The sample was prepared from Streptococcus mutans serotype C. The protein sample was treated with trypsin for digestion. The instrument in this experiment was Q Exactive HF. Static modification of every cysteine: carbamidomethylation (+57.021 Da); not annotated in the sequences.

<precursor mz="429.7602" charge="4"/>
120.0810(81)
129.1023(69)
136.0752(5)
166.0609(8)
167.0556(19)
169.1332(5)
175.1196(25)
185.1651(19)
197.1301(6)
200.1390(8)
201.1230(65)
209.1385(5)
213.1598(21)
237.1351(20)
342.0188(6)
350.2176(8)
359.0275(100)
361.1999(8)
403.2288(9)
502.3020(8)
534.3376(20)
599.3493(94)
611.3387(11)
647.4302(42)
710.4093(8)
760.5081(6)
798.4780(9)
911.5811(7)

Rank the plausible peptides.
DLVHLVQLAKPVVER (secure, 99%)

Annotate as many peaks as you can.
y1 (175.12), y3 (403.23), y4 (502.30), y5 (599.35), y7 (798.48), y8 (911.58), y14+++ (534.34), y6-NH3 (710.41), a2 (201.12), int LVH (350.22)

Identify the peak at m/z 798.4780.
m/z 798.4780 is identified as y7, representing the last 7 residues (AKPVVER), charge 1+.